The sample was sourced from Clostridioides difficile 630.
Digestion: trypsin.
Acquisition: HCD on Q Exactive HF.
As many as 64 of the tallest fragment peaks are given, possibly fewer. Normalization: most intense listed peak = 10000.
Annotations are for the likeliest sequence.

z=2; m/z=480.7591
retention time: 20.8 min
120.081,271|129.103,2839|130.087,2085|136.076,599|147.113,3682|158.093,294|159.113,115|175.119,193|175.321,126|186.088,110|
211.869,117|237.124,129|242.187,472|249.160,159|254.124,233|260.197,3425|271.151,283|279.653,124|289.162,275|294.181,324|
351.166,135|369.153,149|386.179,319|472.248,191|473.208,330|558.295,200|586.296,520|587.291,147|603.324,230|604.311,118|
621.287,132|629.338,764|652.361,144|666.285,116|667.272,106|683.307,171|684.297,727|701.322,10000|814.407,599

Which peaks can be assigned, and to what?
mz,ion
147.113,y1
260.197,y2
271.151,b2
386.179,b3
473.208,b4
586.296,b5
701.322,b6
351.166,b6(2+)
814.407,b7
129.103,y1-18
130.087,y1-17
242.187,y2-18
254.124,b2-17
369.153,b3-17
683.307,b6-18
684.297,b6-17
472.248,parent-17(2+)

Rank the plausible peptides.
NRDSLDIK
Confidence: 99%

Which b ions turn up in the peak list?
b2, b3, b4, b5, b6 and b7.

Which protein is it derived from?
Nuclease SbcCD subunit C (sbcC, Q18AP3), residues 781 to 788.